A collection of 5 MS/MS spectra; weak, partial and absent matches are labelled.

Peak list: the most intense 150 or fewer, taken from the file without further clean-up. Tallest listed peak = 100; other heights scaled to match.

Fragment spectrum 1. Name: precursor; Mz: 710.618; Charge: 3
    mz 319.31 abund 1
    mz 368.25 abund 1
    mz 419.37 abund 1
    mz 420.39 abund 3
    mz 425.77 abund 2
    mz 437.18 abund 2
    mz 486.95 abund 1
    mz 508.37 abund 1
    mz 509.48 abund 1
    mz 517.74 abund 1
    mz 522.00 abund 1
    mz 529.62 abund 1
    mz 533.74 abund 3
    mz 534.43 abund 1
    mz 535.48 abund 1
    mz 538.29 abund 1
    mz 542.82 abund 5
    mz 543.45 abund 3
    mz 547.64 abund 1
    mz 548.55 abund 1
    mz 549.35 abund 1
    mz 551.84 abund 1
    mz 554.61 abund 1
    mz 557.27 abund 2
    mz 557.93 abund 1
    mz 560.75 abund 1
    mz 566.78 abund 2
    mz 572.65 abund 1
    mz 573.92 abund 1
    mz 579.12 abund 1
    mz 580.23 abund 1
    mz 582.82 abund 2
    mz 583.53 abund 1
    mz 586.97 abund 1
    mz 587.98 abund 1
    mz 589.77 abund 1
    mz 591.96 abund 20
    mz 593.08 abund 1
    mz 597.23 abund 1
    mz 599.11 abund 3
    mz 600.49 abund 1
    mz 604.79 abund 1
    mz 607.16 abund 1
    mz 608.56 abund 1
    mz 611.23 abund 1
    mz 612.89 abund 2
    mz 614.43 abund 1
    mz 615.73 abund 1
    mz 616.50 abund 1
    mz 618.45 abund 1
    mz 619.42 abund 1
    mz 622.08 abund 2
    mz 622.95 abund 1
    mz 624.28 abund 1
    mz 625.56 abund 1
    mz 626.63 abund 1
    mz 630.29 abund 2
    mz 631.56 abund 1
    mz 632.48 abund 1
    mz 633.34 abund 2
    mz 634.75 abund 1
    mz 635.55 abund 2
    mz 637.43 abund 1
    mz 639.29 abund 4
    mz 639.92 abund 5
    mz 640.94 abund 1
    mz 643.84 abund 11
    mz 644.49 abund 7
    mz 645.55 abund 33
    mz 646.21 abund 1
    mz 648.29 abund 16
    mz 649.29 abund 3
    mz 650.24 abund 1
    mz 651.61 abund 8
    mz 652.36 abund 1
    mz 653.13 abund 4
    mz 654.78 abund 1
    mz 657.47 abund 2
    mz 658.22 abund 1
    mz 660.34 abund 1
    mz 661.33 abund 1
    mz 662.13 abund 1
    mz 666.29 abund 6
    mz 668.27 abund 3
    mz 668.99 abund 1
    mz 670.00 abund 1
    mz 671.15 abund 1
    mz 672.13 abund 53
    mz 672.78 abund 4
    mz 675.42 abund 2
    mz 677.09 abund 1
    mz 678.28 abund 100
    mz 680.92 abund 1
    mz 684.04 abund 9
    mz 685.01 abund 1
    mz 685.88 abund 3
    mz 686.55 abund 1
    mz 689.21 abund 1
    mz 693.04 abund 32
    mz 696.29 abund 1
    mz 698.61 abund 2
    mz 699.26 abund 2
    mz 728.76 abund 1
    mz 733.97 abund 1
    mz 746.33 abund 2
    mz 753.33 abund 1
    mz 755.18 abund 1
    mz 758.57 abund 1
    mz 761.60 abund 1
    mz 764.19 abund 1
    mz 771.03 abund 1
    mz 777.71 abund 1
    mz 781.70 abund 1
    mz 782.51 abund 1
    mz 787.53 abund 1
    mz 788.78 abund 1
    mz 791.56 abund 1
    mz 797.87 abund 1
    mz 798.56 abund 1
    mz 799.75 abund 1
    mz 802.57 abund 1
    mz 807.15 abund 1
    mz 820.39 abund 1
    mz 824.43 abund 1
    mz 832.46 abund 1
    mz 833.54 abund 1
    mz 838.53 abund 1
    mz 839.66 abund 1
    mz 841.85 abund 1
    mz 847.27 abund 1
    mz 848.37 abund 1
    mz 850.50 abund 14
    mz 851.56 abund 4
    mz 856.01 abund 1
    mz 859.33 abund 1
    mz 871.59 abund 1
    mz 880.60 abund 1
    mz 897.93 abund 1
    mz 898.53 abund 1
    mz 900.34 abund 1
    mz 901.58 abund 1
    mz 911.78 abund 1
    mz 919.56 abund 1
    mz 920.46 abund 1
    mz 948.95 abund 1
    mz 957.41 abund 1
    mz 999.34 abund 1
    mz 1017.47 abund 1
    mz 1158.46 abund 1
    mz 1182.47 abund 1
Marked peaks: 420.39 (y4); 850.50 (y8); 693.04 (y13(2+)); 746.33 (b6); 643.84 (y13-98(2+)); 684.04 (y13-18(2+)); 648.29 (b6-98); 591.96 (b11-98(2+)); 678.28 (prec-98(3+)); 649.29 (b6-98 M+1); 851.56 (y8 M+1)
Best candidate: YGDRSS(ph)PGGRS(ph)PGFETGSR, 80%; or YGDRS(ph)SPGGRS(ph)PGFETGSR, 10%
Observed mass: 2128.832 Da

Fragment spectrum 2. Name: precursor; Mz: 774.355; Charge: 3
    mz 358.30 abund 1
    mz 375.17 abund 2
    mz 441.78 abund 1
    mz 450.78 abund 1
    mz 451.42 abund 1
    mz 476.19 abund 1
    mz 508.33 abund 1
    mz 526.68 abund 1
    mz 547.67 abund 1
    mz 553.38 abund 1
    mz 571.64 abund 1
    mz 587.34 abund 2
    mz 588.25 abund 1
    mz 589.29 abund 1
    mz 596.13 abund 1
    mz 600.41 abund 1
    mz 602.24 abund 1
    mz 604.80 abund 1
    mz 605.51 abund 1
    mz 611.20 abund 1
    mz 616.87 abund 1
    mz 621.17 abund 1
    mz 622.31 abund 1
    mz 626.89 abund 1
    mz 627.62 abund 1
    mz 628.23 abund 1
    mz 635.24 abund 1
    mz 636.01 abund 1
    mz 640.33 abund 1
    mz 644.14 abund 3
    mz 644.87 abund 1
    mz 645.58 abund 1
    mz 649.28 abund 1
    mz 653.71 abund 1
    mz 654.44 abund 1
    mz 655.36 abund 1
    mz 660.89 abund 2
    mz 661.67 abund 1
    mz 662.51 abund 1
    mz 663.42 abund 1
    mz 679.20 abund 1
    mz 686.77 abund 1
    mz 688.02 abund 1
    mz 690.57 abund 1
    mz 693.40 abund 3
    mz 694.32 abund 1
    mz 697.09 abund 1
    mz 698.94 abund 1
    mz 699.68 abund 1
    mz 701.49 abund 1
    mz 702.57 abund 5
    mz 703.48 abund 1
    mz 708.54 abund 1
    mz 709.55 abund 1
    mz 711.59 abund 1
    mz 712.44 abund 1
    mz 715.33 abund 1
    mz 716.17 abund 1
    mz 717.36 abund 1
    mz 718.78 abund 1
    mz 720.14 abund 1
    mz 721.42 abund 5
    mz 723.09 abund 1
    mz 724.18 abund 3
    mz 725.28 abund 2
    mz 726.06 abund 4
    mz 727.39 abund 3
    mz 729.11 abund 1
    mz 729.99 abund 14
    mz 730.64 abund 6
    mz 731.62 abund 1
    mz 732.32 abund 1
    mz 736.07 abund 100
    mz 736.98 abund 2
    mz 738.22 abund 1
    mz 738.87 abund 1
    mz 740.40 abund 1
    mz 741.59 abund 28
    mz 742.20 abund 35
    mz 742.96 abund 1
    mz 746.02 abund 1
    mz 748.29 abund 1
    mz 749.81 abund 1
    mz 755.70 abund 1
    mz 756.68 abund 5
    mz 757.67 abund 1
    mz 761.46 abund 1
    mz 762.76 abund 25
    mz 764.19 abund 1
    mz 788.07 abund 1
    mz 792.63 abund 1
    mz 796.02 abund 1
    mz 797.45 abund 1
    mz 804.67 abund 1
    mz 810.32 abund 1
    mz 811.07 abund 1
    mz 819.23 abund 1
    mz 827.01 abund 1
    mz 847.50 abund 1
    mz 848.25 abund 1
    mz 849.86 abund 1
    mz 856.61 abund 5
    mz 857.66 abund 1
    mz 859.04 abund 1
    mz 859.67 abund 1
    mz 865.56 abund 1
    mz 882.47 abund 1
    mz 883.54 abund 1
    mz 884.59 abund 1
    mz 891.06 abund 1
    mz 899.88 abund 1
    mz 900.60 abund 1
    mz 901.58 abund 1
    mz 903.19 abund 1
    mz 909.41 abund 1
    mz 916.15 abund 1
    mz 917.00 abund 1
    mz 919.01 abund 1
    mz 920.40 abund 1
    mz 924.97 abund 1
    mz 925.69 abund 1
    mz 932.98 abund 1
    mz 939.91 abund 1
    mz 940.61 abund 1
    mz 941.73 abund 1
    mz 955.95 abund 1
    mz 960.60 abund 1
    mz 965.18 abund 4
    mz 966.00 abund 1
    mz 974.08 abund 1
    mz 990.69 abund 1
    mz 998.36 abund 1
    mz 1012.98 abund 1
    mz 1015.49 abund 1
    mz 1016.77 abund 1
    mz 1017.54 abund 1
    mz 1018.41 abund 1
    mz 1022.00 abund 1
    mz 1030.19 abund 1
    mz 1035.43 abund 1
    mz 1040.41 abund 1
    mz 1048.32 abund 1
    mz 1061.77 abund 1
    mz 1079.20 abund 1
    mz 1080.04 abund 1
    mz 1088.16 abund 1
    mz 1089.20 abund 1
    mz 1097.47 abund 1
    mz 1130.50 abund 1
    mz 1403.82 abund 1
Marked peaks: 856.61 (y15(2+)); 702.57 (b12-18(2+)); 965.18 (b17-18(2+)); 741.59 (prec-98(3+))
Best candidate: EIVTS(ph)PGRDRDDQGKPDNNK, 80%; or EIVT(ph)SPGRDRDDQGKPDNNK, 10%
Observed mass: 2320.043 Da

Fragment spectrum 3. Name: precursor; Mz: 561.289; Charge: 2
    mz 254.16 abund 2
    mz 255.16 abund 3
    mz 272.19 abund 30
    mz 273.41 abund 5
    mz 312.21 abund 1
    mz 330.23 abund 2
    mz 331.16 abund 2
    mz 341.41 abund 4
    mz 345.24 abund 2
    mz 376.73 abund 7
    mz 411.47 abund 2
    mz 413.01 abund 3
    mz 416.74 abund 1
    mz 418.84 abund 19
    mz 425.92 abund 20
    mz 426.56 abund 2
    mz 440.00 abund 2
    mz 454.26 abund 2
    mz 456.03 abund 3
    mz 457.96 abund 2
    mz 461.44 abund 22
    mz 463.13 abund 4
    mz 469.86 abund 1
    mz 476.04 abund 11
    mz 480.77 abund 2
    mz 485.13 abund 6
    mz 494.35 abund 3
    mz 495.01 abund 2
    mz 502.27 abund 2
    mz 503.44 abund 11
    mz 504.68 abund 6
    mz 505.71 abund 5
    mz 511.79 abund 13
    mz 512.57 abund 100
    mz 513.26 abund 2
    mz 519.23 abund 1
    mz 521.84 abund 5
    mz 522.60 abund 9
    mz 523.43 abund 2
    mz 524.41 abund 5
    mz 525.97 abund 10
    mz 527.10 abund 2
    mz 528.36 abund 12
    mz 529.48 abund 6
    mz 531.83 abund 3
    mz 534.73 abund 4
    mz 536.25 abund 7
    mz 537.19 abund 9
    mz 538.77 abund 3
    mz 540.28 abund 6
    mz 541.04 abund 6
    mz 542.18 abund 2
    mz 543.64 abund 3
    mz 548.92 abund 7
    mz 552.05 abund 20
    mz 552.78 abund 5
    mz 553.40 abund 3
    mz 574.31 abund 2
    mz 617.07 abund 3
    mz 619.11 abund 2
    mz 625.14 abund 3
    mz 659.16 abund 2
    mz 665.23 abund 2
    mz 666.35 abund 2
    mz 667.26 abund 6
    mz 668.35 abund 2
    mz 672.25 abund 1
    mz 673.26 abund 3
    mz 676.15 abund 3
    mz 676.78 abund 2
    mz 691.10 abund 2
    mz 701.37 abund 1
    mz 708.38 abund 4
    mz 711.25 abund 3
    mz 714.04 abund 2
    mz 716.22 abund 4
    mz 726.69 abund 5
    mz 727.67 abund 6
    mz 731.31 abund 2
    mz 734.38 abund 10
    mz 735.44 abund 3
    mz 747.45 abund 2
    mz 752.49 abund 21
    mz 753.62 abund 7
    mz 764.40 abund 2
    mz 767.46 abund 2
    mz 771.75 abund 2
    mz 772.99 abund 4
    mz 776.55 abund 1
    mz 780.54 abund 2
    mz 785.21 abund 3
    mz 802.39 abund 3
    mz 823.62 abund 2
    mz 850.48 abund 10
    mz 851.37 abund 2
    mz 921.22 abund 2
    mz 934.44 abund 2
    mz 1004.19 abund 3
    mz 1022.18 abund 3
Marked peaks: 461.44 (y8(2+)); 823.62 (y8-98); 272.19 (y2 or b3); 425.92 (y7(2+) or b8(2+)); 752.49 (b8-98 or y7-98); 850.48 (y7 or b8); 512.57 (prec-98(2+))
Best candidate: ISAPSVKS(ph)PR, 90%; or ISAPS(ph)VKSPR, 10%
Calculated mass: 1120.5642 Da
Observed mass: 1120.563 Da

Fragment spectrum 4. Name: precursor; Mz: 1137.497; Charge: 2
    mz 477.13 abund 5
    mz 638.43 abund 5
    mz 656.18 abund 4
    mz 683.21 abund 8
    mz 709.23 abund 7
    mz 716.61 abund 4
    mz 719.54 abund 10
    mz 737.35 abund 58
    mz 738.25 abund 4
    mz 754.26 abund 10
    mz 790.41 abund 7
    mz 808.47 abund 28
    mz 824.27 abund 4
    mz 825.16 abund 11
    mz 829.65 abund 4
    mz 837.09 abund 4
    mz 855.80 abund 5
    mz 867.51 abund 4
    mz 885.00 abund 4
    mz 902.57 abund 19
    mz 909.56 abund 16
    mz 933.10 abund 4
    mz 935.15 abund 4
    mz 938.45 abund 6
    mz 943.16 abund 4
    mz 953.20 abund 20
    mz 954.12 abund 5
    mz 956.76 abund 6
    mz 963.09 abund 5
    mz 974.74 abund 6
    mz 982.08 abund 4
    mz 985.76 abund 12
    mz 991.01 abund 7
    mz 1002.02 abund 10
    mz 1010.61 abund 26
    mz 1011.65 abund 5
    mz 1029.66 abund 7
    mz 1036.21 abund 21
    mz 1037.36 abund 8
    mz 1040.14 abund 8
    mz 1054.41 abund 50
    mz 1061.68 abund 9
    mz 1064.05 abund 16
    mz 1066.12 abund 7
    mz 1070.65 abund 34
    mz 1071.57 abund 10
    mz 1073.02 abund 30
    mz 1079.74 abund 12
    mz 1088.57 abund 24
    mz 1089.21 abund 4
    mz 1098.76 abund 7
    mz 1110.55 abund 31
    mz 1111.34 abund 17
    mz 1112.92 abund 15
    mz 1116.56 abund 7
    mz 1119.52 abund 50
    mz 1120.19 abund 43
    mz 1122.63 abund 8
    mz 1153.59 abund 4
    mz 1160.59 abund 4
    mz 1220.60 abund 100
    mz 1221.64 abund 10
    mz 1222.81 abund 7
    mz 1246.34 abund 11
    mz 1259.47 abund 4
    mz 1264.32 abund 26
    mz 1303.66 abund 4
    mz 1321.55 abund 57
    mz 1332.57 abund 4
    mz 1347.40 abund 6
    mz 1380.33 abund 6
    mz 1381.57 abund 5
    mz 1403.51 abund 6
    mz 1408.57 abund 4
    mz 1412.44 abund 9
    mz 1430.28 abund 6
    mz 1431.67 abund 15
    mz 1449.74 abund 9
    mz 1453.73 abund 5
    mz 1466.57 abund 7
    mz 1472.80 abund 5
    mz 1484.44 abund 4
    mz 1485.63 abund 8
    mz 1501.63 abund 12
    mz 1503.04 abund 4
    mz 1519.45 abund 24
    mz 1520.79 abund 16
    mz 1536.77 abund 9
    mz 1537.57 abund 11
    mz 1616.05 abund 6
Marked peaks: 477.13 (y4); 737.35 (y6 +PY); 808.47 (y7 +A); 909.56 (y8 +T); 1010.61 (y9 +T); 1220.60 (y11 +PL); 1321.55 (y12 +T); 1449.74 (y13 +Q); 1520.79 (y14 +A); 902.57 (y17(2+) +PDA); 1029.66 (y19(2+) +SS(ph)); 1073.02 (y20(2+) +S); 683.21 (b6); 754.26 (b7 +A); 825.16 (b8 +A); 953.20 (b9 +Q); 1054.41 (b10 +T); 1264.32 (b12 +PL); 1466.57 (b14 +TT); 1537.57 (b15 +A); 790.41 (y7-18); 1303.66 (y12-18); 1431.67 (y13-18); 1064.05 (y20-18(2+)); 656.18 (b7-98); 1536.77 (b16-98); 1088.57 (prec-98(2+)); 738.25 (y6 M+1); 954.12 (b9 M+1); 1011.65 (y9 M+1); 1221.64 (y11 M+1)
Best candidate: (ac)-SSSS(ph)PDAAQTPLTTAPYGSWK, 85%; or (ac)-SSS(ph)SPDAAQTPLTTAPYGSWK, 10%
Calculated mass: 2272.9889 Da
Observed mass: 2272.979 Da

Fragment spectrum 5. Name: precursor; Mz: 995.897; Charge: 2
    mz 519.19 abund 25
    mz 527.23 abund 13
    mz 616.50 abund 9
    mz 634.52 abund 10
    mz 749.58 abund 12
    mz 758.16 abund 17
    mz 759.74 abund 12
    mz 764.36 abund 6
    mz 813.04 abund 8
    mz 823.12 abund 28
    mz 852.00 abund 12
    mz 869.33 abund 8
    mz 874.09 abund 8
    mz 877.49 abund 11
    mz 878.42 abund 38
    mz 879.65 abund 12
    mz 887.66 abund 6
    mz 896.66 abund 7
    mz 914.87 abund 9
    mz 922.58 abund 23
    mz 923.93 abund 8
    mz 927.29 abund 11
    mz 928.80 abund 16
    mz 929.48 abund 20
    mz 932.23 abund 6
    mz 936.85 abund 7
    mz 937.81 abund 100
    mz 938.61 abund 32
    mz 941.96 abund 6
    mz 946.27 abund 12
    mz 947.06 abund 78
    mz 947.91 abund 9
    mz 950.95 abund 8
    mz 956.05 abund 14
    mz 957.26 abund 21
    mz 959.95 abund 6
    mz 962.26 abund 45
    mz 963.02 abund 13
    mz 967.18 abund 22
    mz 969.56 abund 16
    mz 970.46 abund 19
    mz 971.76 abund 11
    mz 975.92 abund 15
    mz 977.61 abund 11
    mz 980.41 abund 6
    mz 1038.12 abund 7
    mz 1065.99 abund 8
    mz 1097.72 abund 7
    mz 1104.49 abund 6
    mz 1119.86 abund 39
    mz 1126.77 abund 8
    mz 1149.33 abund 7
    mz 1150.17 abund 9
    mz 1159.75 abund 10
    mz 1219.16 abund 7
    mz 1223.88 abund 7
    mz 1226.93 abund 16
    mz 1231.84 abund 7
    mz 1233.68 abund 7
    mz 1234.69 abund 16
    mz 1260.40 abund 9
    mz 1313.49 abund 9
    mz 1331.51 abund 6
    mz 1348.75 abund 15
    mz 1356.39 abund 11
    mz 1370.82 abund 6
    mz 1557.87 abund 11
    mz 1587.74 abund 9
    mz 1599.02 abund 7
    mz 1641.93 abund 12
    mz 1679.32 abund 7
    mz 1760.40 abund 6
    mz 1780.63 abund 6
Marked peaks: 519.19 (y5); 634.52 (y6 +D); 749.58 (y7 +D); 878.42 (y8 +E); 1119.86 (y10 +IQ); 1233.68 (y11 +N); 1348.75 (y12 +D); 758.16 (b7); 1331.51 (y12-17); 896.66 (y17-98(2+)); 887.66 (b9-98); 947.06 (prec-98(2+))
Best candidate: TES(ph)SSADNIQEDDGSSLR, 40%; or TESS(ph)SADNIQEDDGSSLR, 30%; or TESSS(ph)ADNIQEDDGSSLR, 15%; or T(ph)ESSSADNIQEDDGSSLR, 15%
Observed mass: 1989.779 Da

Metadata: The biological material was derived from Arabidopsis thaliana. Guard cell protoplasts, TCA precipitation, urea lysis, reduction/alkylation, Lys-C/trypsin digestion, HAMMOC titania phosphopeptide enrichment, nanoLC C18 (80 min gradient), LTQ-Orbitrap DDA. The proteins had been digested by trypsin. Acquisition was done on LTQ Orbitrap. Expect fragment mass errors of up to 0.5 m/z.